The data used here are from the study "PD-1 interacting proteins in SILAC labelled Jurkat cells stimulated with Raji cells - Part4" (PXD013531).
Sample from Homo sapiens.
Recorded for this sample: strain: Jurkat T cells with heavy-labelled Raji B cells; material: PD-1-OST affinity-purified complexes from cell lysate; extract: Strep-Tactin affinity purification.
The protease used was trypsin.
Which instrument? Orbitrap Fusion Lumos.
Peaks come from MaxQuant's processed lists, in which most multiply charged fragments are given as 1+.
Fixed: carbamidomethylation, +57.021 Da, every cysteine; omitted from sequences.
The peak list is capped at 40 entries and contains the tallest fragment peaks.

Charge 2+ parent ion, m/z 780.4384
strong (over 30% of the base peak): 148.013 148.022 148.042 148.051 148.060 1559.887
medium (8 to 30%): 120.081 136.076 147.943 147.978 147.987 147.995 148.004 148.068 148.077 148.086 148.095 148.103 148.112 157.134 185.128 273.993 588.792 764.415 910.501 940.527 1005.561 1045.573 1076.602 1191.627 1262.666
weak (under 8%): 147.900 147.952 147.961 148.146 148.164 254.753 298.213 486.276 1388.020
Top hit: ALLADAQLMLDHLK[Label:13C(6)15N(2)] (90%)
Modified residues: a heavy SILAC label on K14 | Molecular formula: C63[13C]6H118N16[15N]2O20S | Monoisotopic mass: 1558.8632 Da | Precursor mass error: -0.6 ppm | Order taken from the database: A1-L2, Q7-L8, M9-K14
Peaks accounted for: 1191.627 = y10, 1262.666 = y11, 157.134 = a2, 1076.602 = y9, 185.128 = b2, 1005.561 = y8, 764.415 = y6, 298.213 = b3